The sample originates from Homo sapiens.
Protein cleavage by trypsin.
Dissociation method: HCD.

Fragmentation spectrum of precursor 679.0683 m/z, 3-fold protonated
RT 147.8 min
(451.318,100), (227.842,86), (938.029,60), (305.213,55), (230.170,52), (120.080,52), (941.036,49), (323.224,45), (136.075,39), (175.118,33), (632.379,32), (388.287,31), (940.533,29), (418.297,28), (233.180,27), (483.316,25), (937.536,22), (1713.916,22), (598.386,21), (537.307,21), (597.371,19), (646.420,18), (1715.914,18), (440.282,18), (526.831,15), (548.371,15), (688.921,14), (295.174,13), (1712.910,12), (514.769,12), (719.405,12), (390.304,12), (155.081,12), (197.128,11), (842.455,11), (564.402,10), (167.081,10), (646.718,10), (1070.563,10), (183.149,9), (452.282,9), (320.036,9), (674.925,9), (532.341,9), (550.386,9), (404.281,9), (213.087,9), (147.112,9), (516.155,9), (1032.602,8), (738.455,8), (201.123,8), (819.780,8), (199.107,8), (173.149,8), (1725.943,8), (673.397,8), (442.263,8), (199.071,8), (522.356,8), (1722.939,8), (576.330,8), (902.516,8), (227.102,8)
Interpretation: (+304.21)-LK(+304.21)DIDEDFK(+304.21) 98%
Modifications: a TMTpro tag on the N-terminus, a TMTpro tag on K2 and a TMTpro tag on K9
Calculated mass: 2034.1819 Da
Precursor mass error: +0.6 ppm
Intensity explained: 27%
Precursor neutral mass: 2034.183 Da
Fragment annotation: 120.080 -> imm. F; 305.213 -> tag ion; 390.304 -> a1; 418.297 -> b1; 451.318 -> y1; 483.316 -> b3 2+; 597.371 -> b5 2+; 598.386 -> y2; 673.397 -> p-NH3 3+; 719.405 -> b7 2+; 842.455 -> y4; 1070.563 -> y6